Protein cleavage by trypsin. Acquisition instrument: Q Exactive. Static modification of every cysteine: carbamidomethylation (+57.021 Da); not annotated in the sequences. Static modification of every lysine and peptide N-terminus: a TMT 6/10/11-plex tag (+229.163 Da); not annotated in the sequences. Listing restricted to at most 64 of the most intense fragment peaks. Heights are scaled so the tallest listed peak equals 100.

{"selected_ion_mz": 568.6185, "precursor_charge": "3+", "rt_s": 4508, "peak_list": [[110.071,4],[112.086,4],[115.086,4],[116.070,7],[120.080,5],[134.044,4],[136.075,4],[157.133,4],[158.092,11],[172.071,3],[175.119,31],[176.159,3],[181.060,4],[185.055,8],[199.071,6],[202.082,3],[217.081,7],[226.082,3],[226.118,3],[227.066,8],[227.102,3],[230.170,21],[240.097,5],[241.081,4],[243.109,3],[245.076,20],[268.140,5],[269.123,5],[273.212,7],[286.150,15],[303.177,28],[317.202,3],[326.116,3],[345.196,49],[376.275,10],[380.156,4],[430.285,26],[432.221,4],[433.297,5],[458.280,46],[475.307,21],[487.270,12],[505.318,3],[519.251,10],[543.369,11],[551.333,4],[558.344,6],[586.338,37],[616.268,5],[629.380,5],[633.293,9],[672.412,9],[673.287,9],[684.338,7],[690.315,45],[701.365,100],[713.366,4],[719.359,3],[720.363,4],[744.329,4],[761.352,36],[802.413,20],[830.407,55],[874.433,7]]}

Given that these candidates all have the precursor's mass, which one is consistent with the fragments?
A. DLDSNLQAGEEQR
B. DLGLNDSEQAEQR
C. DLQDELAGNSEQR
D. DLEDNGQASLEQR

DLQDELAGNSEQR (C). The b and y ion matches total 5 for A, 5 for B, 13 for C and 5 for D.

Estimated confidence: high
Identified fragments: y1 at 175.119 | y2 at 303.177 | y3 at 432.221 | y4 at 519.251 | y5 at 633.293 | y6 at 690.315 | y7 at 761.352 | y8 at 874.433 | b1 at 345.196 | b2 at 458.280 | b3 at 586.338 | b4 at 701.365 | b5 at 830.407 | y1-NH3 at 158.092 | y2-NH3 at 286.150 | y5-NH3 at 616.268 | y6-NH3 at 673.287 | y7-NH3 at 744.329 | b4-NH3 at 684.338 | a1 at 317.202 | a2 at 430.285 | a3 at 558.344 | a5 at 802.413 | internal GN at 172.071 | internal SE-H2O at 199.071 | internal NS at 202.082 | internal SE at 217.081 | internal DE-H2O at 227.066 | internal AGN at 243.109 | internal DE at 245.076 | imm(R-NH3) at 112.086 | tag ion at 230.170